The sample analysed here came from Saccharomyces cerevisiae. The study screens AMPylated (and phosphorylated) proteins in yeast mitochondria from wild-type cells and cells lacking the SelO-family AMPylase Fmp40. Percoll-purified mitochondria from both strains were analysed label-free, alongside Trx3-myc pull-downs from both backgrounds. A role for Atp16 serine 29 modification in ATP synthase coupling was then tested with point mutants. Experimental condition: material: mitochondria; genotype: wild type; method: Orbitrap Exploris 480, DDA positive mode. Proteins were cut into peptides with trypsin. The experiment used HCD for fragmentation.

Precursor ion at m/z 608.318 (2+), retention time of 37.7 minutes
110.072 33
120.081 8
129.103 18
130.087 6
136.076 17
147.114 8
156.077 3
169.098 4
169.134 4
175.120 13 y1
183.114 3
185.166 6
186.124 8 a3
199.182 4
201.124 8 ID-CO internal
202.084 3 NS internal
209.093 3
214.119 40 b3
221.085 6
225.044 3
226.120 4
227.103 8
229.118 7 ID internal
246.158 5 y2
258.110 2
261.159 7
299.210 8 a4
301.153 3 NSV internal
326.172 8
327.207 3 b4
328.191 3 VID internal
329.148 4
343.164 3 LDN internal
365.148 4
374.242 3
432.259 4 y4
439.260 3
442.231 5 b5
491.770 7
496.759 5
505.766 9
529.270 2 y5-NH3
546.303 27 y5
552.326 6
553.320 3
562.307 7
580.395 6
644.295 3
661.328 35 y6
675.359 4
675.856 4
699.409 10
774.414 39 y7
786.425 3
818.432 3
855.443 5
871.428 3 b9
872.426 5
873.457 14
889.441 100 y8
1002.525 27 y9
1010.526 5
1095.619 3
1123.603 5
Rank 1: GGVIDLDNSVAR
Est. probability: 90%
Mods: none
Bond coverage: 9 of 11
Protein's organism: Saccharomyces cerevisiae